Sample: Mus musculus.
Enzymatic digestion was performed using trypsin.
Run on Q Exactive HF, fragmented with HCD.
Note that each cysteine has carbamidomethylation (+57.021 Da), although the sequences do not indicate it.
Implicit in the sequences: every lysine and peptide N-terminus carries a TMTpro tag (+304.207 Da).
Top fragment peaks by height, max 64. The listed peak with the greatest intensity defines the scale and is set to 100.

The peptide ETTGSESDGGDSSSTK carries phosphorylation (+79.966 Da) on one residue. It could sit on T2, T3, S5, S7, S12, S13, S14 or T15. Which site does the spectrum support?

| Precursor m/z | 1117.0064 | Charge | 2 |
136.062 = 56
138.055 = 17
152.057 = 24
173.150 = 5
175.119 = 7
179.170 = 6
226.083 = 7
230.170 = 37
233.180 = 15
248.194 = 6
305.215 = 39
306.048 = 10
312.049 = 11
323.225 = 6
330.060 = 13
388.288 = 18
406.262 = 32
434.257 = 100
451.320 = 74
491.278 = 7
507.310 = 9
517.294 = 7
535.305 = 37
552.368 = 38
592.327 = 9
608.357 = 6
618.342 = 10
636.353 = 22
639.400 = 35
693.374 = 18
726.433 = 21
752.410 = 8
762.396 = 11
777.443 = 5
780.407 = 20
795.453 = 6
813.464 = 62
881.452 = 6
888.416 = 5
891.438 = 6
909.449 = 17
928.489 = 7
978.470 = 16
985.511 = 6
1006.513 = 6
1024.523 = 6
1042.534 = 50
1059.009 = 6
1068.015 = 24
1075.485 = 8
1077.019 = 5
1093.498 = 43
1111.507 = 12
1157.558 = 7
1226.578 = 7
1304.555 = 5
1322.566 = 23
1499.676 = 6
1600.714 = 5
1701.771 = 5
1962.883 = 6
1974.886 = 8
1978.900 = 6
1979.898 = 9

On the basis of b5 at 780.407 and b6 at 909.449, the site that fits is S7, not S5. Placement on S7 fits b3 at 636.353, b4 at 693.374 and b5 at 780.407; placement on T3 does not. A modification at S7 accounts for b2 at 535.305, b3 at 636.353 and b5 at 780.407, whereas one at T2 does not. It sits on S7: ETTGSES(+79.97)DGGDSSSTK.

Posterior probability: 99%
Explained peaks: 305.215 -> intact tag, 406.262 -> a1, 434.257 -> b1, 451.320 -> y1, 507.310 -> a2, 517.294 -> b2-H2O, 535.305 -> b2, 552.368 -> y2, 608.357 -> a3, 618.342 -> b3-H2O, 636.353 -> b3, 639.400 -> y3, 693.374 -> b4, 726.433 -> y4, 752.410 -> a5, 762.396 -> b5-H2O, 780.407 -> b5, 795.453 -> y5-H2O, 813.464 -> y5, 881.452 -> a6, 891.438 -> b6-H2O, 909.449 -> b6, 928.489 -> y6, 978.470 -> b7-H3PO4, 985.511 -> y7, 1024.523 -> y8-H2O, 1042.534 -> y8, 1068.015 -> precursor-H3PO4^2, 1093.498 -> b8-H3PO4, 1157.558 -> y9, 1226.578 -> y10-H3PO4, 1322.566 -> b11-H3PO4, 1499.676 -> y13-H3PO4, 1600.714 -> y14-H3PO4, 1701.771 -> y15-H3PO4